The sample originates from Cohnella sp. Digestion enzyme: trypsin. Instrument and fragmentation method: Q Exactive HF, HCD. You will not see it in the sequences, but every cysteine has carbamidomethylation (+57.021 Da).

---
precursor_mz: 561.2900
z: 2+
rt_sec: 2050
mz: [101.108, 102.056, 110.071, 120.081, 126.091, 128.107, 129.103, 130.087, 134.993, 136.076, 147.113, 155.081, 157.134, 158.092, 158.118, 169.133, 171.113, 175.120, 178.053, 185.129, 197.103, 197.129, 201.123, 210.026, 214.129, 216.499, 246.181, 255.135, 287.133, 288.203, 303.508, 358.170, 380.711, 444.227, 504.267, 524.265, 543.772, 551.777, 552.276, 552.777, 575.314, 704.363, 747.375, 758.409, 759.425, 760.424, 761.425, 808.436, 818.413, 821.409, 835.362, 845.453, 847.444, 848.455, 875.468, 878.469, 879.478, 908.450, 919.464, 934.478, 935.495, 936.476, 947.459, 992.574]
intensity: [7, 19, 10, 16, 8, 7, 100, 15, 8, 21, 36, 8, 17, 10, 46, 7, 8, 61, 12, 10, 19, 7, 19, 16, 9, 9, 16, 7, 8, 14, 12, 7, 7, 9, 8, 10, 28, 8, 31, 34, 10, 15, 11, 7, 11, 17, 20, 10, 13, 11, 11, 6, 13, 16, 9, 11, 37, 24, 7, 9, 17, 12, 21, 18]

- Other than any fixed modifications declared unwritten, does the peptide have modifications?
  No modification to report.

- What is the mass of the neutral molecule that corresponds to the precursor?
  By the relation M = (m/z − 1.00728) × 2, M is 1120.565 Da.

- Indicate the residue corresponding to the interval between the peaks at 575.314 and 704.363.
  The distance between the peaks is 129.049, which fits the residue mass of glutamate (E), 129.043.

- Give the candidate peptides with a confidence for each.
  GRGFESIAER
Conf.: 0.99
Other contenders: -

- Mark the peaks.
  102.056 Imm-E
120.081 Imm-F
158.092 y1-17
175.120 y1
197.103 b2-17
214.129 b2
287.133 y2-17
358.170 y3-17
524.265 y9-17(2+)
552.276 precursor-18(2+)
552.777 precursor-17(2+)
575.314 y5
704.363 y6
747.375 b7
818.413 b8
908.450 y8
919.464 a9
947.459 b9

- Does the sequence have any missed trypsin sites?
  1, located after R2.